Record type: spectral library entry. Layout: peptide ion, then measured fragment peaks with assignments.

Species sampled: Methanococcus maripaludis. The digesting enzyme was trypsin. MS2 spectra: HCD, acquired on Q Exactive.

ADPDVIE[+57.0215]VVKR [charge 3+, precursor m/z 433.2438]
```
'97.065': 97
'115.076': 136
'115.087': 94
'116.071': 519
'123.081': 75
'127.087': 85
'141.066': 610
'155.107': 75
'159.077': 273 (a2)
'169.086': 147
'175.119': 351 (y1)
'185.093': 135
'187.072': 329 (b2)
'213.087': 999
'230.114': 71
'284.161': 162
'303.215': 89 (y2)
'303.401': 108
'312.156': 869 (int PDV)
'328.115': 84 (int DPD)
'329.194': 112
'346.220': 205
'397.245': 119
'399.152': 65 (b4)
'402.284': 305 (y3)
'425.240': 186 (int PDVI)
'428.263': 204
'445.289': 603
'498.220': 345 (b5)
'501.352': 256 (y4)
'527.331': 189
'544.358': 503
'568.300': 111
'611.304': 87 (b6)
'644.411': 309
'670.390': 124 (y5-NH3)
'687.416': 442 (y5)
'757.494': 107
'800.501': 93 (y6)
'856.564': 81
```
Confidence: 90%

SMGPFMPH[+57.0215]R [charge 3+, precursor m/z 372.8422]
```
'86.097': 96
'87.056': 146
'91.058': 34
'104.054': 133 (imm. M)
'120.081': 168 (imm. F)
'127.087': 300 (int GP-CO)
'143.082': 999
'155.082': 345 (int GP)
'167.093': 42
'171.077': 32
'175.119': 215 (y1)
'191.085': 419 (a2)
'203.118': 36
'217.134': 97 (int PF-CO)
'219.080': 81 (b2)
'233.630': 57 (y3++)
'245.129': 97 (int PF)
'251.122': 35
'274.155': 63
'278.175': 49
'281.144': 37 (y6+++)
'284.139': 25
'287.007': 46
'292.141': 119 (int PH[+57.0215])
'302.151': 279 (int GPF)
'303.393': 24
'309.168': 31
'338.207': 27
'352.173': 37 (y2-NH3)
'355.070': 31
'357.068': 62
'357.193': 55
'369.200': 54 (y2)
'406.222': 23
'421.212': 47 (y6++)
'448.243': 25 (y3-H2O)
'449.226': 65 (y3-NH3)
'466.253': 745 (y3)
'597.294': 258 (y4)
'744.362': 254 (y5)
```
Confidence: 90%